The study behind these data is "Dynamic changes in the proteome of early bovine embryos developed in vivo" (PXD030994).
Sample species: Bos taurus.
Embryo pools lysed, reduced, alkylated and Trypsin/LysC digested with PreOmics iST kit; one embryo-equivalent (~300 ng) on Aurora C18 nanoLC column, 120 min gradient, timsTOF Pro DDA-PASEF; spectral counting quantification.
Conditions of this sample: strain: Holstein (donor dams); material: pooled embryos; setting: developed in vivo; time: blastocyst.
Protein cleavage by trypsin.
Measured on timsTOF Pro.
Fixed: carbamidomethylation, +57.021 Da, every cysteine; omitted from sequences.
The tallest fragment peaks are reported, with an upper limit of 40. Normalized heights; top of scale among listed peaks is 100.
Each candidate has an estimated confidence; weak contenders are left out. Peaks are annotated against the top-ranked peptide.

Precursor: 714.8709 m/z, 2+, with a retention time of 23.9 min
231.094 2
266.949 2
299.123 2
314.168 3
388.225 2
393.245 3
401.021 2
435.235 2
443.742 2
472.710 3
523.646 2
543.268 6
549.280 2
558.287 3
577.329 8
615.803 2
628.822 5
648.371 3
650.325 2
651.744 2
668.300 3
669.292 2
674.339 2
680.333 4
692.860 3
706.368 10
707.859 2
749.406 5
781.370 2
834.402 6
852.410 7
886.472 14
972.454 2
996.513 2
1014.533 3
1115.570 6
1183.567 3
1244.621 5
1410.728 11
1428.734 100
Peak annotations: y3 +FVK (393.245) | y5 +PS (577.329) | y6 +A (648.371) | y7 +T (749.406) | y8 +H (886.472) | y8++ (443.742) | y9 +Q (1014.533) | y10 +T (1115.570) | y10++ (558.287) | y11 +E (1244.621) | b3 +LAE (314.168) | b5 +TQ (543.268) | b6 +H (680.333) | b7 +T (781.370) | b8 +A (852.410) | b11 +PSF (1183.567) | y8-NH3++ (435.235) | y9-H2O (996.513) | y10-H2O++ (549.280) | b8-H2O (834.402) | prec-NH3++ (706.368) | prec (1428.734)
Sequences that fit:
  LAETQHTAPSFVK | secure, 99%
Formula: C64H101N17O20
Calculated mass: 1427.7409 Da
Mass error: -9.5 ppm
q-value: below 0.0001
Protein match: ATP-dependent zinc metalloprotease YME1L1 (YME1L1, A0AAA9TTJ9)
Location: 183-195
Protein's organism: Bos taurus
Measured neutral mass: 1427.727 Da
Order not shown by the fragments: L1-A2, P9-S10, V12-K13